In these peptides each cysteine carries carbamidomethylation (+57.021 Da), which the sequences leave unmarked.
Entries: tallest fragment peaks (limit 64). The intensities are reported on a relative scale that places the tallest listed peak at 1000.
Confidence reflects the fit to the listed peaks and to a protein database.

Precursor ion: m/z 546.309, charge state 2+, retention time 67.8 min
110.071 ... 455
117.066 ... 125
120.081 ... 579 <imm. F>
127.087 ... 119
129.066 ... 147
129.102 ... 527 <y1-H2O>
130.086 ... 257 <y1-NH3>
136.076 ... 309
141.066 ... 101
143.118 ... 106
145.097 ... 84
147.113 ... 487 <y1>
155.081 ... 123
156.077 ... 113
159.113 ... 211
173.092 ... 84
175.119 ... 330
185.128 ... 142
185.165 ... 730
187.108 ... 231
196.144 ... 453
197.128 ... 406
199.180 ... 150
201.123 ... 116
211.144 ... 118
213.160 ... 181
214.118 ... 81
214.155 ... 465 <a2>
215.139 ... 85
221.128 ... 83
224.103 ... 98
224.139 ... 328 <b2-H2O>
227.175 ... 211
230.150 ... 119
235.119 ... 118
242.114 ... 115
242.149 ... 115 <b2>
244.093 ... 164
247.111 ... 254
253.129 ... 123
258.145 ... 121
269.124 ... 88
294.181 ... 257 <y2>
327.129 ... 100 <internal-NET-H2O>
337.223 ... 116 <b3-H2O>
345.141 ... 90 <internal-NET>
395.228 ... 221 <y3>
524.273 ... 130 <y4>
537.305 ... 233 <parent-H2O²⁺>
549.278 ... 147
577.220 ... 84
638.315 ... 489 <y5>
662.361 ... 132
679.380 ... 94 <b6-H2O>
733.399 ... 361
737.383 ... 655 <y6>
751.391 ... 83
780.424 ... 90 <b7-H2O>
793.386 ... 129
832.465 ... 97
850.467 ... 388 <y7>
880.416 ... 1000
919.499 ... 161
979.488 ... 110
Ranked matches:
  QLIVNETFK 0.99
Elemental formula: C50H82N12O15; Monoisotopic mass: 1090.6023 Da; Bonds covered: 7 of 8; Source protein: Protein XRP2 (RP2, A7Z024); Observed mass: 1090.603 Da; Cleavage: one end was not made by the enzyme; Order not shown by the fragments: Q1-L2

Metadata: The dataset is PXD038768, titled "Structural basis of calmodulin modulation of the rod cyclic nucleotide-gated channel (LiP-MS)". The sample derives from Bos taurus. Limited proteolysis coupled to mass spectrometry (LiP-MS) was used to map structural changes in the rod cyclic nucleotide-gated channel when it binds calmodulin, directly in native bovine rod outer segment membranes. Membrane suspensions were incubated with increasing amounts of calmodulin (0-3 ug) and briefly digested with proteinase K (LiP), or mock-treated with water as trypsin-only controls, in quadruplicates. Recorded for this sample: material: rod outer segment membranes. Proteins were subjected to digestion with trypsin. Data were collected with HCD fragmentation on Orbitrap Exploris 480.